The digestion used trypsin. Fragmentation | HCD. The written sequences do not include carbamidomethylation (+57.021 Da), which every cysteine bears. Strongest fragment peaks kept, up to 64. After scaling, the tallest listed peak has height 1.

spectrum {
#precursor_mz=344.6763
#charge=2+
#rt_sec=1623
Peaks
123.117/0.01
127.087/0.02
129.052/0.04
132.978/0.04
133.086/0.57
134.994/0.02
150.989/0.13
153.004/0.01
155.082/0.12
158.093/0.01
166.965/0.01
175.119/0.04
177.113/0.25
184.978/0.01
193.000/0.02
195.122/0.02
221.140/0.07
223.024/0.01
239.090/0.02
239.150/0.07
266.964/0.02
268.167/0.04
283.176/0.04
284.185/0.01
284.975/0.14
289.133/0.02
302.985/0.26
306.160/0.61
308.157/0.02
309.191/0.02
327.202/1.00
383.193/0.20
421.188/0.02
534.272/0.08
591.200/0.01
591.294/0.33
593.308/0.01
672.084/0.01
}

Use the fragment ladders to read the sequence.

For precursor m/z 344.6763 and charge 2+: neutral mass 687.338 Da.

Starting from water plus a proton (19.018), the y series reads from the C-terminus:
y1 175.119: +156.101 = R
y2 306.160: +131.041 = M
y3 421.188: +115.028 = D
y4 534.272: +113.084 = L/I
y5 591.294: +57.022 = G
Last y ion to whole peptide (MH+): 97.05 = P

b-ion series, N-terminus onward, starting at 1.007 (a proton):
b2 155.082: +154.075 = a gap, perhaps G + P
b3 268.167: +113.085 = L/I
b4 383.193: +115.026 = D
Gap between the last b ion and the whole peptide (MH+, less water): 287.14 = a gap, perhaps M + R, or T + W

The matching sequence is PGLDMR, which has a calculated mass of 687.337 Da. Caveat: nothing in these steps tells L from I.

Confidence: 99%
Fragment annotation: 127.087 a(2); 155.082 b(2); 158.093 y(1)-NH3; 175.119 y(1); 268.167 b(3); 289.133 y(2)-NH3; 306.160 y(2); 383.193 b(4); 421.188 y(3); 534.272 y(4); 591.294 y(5)